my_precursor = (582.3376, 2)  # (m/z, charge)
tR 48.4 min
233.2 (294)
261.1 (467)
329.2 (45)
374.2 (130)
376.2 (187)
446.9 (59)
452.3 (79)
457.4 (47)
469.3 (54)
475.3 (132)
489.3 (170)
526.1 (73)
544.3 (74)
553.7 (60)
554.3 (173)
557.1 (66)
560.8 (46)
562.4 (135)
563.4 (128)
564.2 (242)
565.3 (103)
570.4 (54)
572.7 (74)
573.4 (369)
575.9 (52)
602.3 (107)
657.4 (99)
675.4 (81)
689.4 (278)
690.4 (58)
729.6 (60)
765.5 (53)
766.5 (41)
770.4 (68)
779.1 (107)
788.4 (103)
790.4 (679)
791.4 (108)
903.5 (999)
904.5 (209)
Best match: FLITSILDNK
Confidence: 99%
Modifications: none
Calculated monoisotopic mass: 1162.6598 Da
Backbone bonds with an ion: 6 of 9
Observed mass: 1162.661 Da
Cleavage: one end was not made by the enzyme
Fragment annotation:
mz,ion
376.2,y3
489.3,y4
602.3,y5
689.4,y6
790.4,y7
903.5,y8
452.3,y8²⁺
374.2,b3
475.3,b4
562.4,b5
675.4,b6
788.4,b7
457.4,b4-H2O
544.3,b5-H2O
657.4,b6-H2O
770.4,b7-H2O
233.2,a2
261.1,y2 or b2
573.4,precursor-H2O²⁺
690.4,y6+i
791.4,y7+i
904.5,y8+i

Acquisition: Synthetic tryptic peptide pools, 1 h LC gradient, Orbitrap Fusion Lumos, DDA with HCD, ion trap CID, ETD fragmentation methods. Conditions of this sample: run type: standard; material: synthetic tryptic peptide pool. Fragmentation type: CID. Low-resolution MS/MS; allow 0.5 m/z on fragment masses. No biological sample was used; the peptides were synthesised.